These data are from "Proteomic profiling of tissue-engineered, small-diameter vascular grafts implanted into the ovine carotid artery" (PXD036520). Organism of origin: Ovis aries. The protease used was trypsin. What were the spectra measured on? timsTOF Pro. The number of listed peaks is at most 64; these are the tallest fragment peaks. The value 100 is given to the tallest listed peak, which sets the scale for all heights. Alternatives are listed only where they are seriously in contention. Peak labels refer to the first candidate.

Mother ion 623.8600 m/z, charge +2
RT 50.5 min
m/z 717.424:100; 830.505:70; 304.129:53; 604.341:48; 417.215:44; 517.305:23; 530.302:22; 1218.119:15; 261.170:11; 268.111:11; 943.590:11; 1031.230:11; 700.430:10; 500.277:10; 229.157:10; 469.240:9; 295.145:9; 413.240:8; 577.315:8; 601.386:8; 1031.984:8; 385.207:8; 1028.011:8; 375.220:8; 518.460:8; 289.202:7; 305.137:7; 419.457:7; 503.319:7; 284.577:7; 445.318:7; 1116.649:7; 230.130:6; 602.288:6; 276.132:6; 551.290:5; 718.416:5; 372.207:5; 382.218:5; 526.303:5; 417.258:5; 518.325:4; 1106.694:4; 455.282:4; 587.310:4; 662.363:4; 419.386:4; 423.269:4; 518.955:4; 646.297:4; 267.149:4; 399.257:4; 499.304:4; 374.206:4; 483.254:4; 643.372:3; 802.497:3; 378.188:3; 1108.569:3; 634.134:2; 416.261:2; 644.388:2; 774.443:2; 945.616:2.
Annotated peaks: [(416.261, "y3 +QIR"), (517.305, "y4 +T"), (604.341, "y5 +S"), (717.424, "y6 +I"), (830.505, "y7 +L"), (943.590, "y8 +L"), (304.129, "b2 +(carb)-PY"), (417.215, "b3 +L"), (530.302, "b4 +L"), (643.372, "b5 +I"), (499.304, "y4-H2O"), (500.277, "y4-NH3"), (587.310, "y5-NH3"), (276.132, "a2"), (503.319, "int. YLLI")]
Top candidate: (carb)-PYLLISTQIR (90%)
Monoisotopic mass: 1245.7081 Da
Matched intensity: 58%
Bonds covered: 6 of 9
Protein: GTP cyclohydrolase 1 feedback regulatory protein (JEQ12_018105, A0A6P3E624)
Precursor neutral mass: 1245.705 Da
Stretches of unproven order: P1-Y2, Q8-R10